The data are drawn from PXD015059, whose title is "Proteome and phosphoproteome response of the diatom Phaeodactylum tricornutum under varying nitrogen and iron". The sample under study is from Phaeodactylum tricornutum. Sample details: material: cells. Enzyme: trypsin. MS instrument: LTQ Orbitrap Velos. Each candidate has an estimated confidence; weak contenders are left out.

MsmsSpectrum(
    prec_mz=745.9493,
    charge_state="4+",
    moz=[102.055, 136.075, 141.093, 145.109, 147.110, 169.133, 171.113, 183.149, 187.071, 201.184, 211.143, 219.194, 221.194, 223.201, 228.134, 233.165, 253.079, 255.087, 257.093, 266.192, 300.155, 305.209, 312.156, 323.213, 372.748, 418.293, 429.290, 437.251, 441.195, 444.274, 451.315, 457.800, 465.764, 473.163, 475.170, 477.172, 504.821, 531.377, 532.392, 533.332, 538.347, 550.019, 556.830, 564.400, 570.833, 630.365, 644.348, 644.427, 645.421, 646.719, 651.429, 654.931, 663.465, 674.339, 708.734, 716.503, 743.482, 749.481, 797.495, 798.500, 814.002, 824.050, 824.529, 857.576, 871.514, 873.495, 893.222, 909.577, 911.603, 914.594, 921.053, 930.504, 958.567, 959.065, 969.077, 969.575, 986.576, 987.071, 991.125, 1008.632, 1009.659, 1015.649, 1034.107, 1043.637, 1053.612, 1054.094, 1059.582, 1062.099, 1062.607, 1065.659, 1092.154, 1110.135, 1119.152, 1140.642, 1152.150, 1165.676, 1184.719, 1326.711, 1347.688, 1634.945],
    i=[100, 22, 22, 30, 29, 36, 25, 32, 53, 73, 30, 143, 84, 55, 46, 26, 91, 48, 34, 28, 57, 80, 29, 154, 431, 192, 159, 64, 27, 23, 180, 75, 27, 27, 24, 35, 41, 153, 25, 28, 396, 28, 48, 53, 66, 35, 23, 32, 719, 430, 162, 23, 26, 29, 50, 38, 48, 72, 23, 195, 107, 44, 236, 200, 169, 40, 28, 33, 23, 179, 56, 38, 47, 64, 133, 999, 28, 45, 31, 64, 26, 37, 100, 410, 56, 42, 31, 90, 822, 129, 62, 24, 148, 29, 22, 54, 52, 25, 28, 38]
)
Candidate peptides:
  [+304.2054]-IINVIGEPVDEK[+304.2054]GPIFLSK[+304.2054] | confident, 99%
Mods: an iTRAQ 8-plex tag on the N-terminus, an iTRAQ 8-plex tag on K12 and an iTRAQ 8-plex tag on K19
Mass error: -3.2 ppm
Backbone bonds with an ion: 17 of 18
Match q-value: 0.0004
Protein's organism: Phaeodactylum tricornutum
Order taken from the database: P14-I15
Fragment ions:
451.315 y1
538.347 y2
651.429 y3
798.500 y4
1008.632 y6
504.821 y6++
1065.659 y7
533.332 y7++
749.481 y8++
814.002 y9++
871.514 y10++
921.053 y11++
969.575 y12++
646.719 y12+++
1034.107 y13++
1062.607 y14++
708.734 y14+++
1119.152 y15++
418.293 b1
531.377 b2
645.421 b3
857.576 b5
914.594 b6
1043.637 b7
958.567 b12++
987.071 b13++
1092.154 b15++
1165.676 b16++
1053.612 y14-H2O++
1054.094 y14-NH3++
1110.135 y15-H2O++
171.113 internal-IG
183.149 internal-PI-CO
187.071 internal-GE
211.143 internal-PI
228.134 internal-IN
300.155 internal-IGE
312.156 internal-PVD
441.195 internal-EPVD
873.495 internal-PVDEK[+304.2054]
102.055 immonium E
305.209 intact tag
959.065 b12++ iso1